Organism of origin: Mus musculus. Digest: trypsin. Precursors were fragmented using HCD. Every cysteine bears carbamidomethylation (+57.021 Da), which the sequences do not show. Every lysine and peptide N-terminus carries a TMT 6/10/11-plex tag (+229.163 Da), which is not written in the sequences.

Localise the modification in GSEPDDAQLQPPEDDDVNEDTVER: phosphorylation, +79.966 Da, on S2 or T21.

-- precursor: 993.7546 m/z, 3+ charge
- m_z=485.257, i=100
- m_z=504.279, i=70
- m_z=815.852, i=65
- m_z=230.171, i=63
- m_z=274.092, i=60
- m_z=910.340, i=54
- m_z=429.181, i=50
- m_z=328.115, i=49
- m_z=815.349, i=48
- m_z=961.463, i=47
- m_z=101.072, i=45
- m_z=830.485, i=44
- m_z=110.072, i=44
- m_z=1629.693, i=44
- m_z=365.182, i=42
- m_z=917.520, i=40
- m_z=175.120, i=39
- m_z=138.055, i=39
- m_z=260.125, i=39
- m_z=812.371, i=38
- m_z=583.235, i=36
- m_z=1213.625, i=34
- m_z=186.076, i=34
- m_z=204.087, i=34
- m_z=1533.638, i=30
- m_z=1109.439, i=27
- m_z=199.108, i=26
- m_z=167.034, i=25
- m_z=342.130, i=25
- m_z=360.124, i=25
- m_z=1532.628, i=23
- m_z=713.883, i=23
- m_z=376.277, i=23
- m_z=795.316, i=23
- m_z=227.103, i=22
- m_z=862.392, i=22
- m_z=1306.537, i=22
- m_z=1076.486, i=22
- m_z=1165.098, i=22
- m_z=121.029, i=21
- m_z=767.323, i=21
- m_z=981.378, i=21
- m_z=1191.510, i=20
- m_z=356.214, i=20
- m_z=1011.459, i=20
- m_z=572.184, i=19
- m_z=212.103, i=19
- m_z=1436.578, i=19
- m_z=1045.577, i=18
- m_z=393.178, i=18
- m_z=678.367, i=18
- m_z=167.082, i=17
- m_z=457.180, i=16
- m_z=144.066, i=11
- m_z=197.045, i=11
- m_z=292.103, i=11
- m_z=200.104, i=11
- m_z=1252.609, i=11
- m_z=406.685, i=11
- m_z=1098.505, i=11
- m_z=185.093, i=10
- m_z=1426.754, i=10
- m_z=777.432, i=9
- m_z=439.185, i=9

With the modification at S2, the peptide reads GS[+79.9663]EPDDAQLQPPEDDDVNEDTVER. Take y4 at 504.279, y14 2+ at 815.349 and y8 at 961.463: this evidence fits S2 and not T21.

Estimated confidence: confident, 99%
Identified fragments:
ion	m/z
imm Q	101.072
y1	175.120
intact tag	230.171
internal-PDD	328.115
internal-EPD	342.130
b2-H3PO4	356.214
internal-PPED	439.185
b3-H3PO4	485.257
y4	504.279
internal-PEDDD	572.184
b3	583.235
a5	767.323
b5	795.316
b6-H3PO4	812.371
y14 2+	815.349
y14 2+ M+1	815.852
y7	862.392
b6	910.340
y8	961.463
b7	981.378
b8-H3PO4	1011.459
y9	1076.486
b8	1109.439
y10	1191.510
b10-H3PO4	1252.609
y11	1306.537
y13	1532.628
y13 M+1	1533.638
y14	1629.693